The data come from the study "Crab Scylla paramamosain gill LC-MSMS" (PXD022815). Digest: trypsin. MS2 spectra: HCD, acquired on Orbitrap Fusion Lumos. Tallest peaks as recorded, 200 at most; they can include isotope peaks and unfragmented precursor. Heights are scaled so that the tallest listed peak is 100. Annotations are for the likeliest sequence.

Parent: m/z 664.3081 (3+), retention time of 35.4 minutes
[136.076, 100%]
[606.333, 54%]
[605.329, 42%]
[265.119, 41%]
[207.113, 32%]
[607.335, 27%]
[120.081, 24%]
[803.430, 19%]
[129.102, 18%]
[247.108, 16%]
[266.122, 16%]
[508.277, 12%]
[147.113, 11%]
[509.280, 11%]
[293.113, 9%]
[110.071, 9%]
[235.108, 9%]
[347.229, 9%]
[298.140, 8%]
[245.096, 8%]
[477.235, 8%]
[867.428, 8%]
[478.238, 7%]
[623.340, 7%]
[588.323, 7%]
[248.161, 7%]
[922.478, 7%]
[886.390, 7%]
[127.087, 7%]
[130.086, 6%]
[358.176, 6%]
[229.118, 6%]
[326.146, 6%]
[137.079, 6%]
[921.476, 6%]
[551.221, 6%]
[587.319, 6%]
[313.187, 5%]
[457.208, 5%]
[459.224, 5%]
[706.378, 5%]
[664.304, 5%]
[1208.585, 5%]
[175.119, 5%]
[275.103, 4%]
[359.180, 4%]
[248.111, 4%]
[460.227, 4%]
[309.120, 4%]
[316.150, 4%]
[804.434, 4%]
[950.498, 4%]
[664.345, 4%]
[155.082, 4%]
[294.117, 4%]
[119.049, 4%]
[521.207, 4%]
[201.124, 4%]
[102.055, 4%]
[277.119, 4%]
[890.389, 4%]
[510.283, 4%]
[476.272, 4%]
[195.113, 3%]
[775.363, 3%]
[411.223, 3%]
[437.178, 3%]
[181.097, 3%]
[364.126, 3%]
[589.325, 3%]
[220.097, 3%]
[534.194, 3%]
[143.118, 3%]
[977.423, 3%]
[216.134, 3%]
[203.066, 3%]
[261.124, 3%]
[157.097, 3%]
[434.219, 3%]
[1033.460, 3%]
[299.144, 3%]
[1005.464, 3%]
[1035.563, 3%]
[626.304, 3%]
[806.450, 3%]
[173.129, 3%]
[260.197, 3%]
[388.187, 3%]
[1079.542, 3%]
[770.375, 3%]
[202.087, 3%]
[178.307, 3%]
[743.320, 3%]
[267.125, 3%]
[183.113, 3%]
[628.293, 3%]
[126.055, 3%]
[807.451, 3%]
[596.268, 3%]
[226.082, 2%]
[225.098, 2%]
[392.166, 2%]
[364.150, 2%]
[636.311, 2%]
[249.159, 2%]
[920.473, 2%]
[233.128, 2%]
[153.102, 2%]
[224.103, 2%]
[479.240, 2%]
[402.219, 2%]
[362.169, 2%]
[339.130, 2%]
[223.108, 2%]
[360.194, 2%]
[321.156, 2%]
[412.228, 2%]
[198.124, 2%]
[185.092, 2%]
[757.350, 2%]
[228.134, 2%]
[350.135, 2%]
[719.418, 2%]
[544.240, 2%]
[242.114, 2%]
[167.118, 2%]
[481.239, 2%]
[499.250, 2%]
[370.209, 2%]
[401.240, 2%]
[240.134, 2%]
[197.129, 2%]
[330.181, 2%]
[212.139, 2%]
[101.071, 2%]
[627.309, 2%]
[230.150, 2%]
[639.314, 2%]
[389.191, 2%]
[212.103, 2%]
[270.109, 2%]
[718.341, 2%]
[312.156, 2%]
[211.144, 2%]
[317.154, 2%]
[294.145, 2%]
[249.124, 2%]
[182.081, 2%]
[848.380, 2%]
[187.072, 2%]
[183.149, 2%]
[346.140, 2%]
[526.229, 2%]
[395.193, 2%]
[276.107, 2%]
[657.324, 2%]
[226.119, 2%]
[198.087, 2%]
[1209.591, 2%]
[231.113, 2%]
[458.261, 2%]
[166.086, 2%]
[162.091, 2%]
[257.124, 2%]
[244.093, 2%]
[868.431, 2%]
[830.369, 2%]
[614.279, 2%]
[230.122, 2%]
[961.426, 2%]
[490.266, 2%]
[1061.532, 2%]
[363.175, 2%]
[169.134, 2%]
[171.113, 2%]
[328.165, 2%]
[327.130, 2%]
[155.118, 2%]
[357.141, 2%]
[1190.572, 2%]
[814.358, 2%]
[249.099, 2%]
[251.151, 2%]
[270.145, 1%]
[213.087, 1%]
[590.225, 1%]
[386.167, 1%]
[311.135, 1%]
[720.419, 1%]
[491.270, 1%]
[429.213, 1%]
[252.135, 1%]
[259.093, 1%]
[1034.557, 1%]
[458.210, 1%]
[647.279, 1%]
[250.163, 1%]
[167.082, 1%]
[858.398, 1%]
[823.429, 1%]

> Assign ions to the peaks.
147.113 (y1) | 260.197 (y2) | 347.229 (y3) | 476.272 (y4) | 623.340 (y5) | 770.375 (y6) | 867.428 (y7) | 434.219 (y7++) | 235.108 (b2) | 350.135 (b3) | 848.380 (b8) | 977.423 (b9) | 129.102 (y1-H2O) | 130.086 (y1-NH3) | 458.261 (y4-H2O) | 605.329 (y5-H2O) | 706.378 (y6-CH4SO) | 803.430 (y7-CH4SO) | 402.219 (y7-CH4SO++) | 950.498 (y8-CH4SO) | 1079.542 (y9-CH4SO) | 1208.585 (y10-CH4SO) | 830.369 (b8-H2O) | 207.113 (a2) | 664.304 (prec+++) | 224.103 (int. GPS-H2O) | 242.114 (int. GPS) | 244.093 (int. ADG) | 270.109 (int. DGP) | 313.187 (int. PSK) | 346.140 (int. FES-H2O) | 357.141 (int. DGPS) | 364.150 (int. FES) | 370.209 (int. GPSK) | 392.166 (int. FPM[+15.9949]) | 477.235 (int. FESL) | 521.207 (int. EFPM[+15.9949]) | 718.341 (int. PSKEEF) | 102.055 (imm. E) | 120.081 (imm. F) | 136.076 (imm. Y) | 137.079 (imm. Y iso1) | 804.434 (y7-CH4SO iso1) | 868.431 (y7 iso1) | 1209.591 (y10-CH4SO iso1)

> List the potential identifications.
  YADGPSKEEFPM[+15.9949]FESLK	99%

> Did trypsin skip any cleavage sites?
Yes, 1; the enzyme did not cut after K7.

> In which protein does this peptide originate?
Phosphoglycerate mutase (O3P69_017993, A0AAW0TIS7), residues 202 to 218.